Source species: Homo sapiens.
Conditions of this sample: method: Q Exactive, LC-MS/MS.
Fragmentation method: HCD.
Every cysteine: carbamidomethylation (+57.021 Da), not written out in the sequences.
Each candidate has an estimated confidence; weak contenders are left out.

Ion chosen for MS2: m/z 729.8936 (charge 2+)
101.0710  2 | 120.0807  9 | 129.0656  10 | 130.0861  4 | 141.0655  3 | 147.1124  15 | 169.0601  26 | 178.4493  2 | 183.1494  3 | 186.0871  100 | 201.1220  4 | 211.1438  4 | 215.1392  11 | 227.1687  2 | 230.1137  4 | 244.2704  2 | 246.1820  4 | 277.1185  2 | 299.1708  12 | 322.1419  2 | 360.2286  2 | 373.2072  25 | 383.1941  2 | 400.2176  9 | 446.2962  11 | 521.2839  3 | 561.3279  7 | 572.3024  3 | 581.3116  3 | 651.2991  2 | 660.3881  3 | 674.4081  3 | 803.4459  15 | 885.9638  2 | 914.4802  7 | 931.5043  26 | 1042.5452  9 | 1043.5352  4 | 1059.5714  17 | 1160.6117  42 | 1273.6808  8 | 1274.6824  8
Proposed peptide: GQITQQELDTVVK (confidence 99%)
Chemical formula: C62H107N17O23
Mass error: +0.1 ppm
Bonds covered: 10 of 12
Source protein: Protein ERGIC-53 (LMAN1, P49257)
Position in protein: 382-394
Protein's organism: Homo sapiens
Observed mass: 1457.773 Da
Residues the ladder does not order: G1-Q2, T10-V11
Assignments: y1 +K (147.1124), y2 +V (246.1820), y4 +TV (446.2962), y5 +D (561.3279), y6 +L (674.4081), y7 +E (803.4459), y8 +Q (931.5043), y9 +Q (1059.5714), y10 +T (1160.6117), y11 +I (1273.6808), b2 +GQ (186.0871), b3 +I (299.1708), b4 +T (400.2176), y1-NH3 (130.0861), y8-NH3 (914.4802), y9-NH3 (1042.5452), y9-H2O^2+ (521.2839), y10-NH3^2+ (572.3024), b2-NH3 (169.0601), b4-NH3 (383.1941), internal-TV (201.1220), internal-IT (215.1392), internal-TQ (230.1137), Imm-Q (101.0710), y11 13C (1274.6824)